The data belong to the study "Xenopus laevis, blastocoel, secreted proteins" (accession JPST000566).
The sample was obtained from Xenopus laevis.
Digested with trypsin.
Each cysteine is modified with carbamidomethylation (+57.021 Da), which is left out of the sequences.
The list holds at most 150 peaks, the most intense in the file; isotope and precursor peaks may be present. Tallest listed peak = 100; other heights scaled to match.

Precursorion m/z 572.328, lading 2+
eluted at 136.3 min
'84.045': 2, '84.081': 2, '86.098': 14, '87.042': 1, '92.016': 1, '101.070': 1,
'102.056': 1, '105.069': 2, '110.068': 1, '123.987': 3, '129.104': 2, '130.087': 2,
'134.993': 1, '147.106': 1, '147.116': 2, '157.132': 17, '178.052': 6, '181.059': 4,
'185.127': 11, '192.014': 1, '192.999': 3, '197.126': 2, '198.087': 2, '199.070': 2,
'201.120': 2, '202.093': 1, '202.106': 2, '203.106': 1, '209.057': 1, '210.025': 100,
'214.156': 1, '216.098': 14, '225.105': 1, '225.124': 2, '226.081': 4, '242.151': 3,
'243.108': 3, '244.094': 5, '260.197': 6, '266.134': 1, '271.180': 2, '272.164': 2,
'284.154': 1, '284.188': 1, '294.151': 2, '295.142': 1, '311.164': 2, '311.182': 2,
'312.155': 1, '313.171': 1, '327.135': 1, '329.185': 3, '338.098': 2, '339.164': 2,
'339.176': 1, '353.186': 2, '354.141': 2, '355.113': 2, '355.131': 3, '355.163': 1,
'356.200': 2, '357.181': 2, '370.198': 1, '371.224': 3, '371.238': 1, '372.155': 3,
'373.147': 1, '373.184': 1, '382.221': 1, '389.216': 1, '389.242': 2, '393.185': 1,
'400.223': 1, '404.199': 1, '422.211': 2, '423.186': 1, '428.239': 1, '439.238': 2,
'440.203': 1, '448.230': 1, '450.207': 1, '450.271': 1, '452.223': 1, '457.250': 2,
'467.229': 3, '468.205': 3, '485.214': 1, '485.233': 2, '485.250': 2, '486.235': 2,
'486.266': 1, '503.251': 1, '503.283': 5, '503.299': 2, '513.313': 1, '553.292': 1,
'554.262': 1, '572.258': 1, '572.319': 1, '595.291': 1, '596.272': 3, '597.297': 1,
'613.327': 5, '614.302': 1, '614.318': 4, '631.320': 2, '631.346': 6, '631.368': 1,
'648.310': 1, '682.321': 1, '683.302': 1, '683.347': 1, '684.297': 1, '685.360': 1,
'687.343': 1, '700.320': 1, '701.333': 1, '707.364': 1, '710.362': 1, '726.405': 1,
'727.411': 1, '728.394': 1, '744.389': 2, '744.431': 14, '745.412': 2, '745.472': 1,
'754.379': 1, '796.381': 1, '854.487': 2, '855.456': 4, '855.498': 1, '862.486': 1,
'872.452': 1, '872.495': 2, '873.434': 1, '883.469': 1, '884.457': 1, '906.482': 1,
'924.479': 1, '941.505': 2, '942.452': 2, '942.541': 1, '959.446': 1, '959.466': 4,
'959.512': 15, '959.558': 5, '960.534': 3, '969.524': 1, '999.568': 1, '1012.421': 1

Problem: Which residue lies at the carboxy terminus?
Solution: It is lysine (K).

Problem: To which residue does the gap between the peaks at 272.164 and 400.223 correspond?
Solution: The gap is 128.059, which matches glutamine (Q), residue mass 128.059.

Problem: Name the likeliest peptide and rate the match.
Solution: ALSQLQNELK (confidence 99%)

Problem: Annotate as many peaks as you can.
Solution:
157.132	a2
959.512	y8
744.431	y6
86.098	imm(L/I)
185.127	b2
631.346	y5
260.197	y2
613.327	y5-H2O
503.283	y4
614.318	y5-NH3
855.456	y7-NH3
372.155	int. QNE
329.185	int. LSQ
371.224	y3-H2O
130.087	y1-NH3
147.116	y1
357.181	int. NEL
854.487	y7-H2O
84.081	imm(K-NH3)
84.045	imm(E-H2O)
339.164	int. NEL-H2O
872.495	y7
485.233	int. LQNE
941.505	y8-H2O
129.104	y1-H2O
272.164	b3
389.242	y3
457.250	int. SQLQ
354.141	int. QNE-H2O
356.200	int. LQN
513.313	b5
101.070	imm(Q)
486.266	y4-NH3
102.056	imm(E)
400.223	b4
727.411	y6-NH3
382.221	b4-H2O
572.319	precursor^2
855.498	y7-H2O+i
726.405	y6-H2O
884.457	b8
428.239	y7-NH3^2

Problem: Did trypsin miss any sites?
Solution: None present.

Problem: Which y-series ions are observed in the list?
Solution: y1, y2, y3, y4, y5, y6, y7 and y8.

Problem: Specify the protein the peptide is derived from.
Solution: TRPM8 channel-associated factor homolog (LOC108711268, A0A1L8GZZ1), residues 413 to 422.

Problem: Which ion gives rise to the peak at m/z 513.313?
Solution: At m/z 513.313: b5, corresponding to the first 5 residues (ALSQL), charge 1+.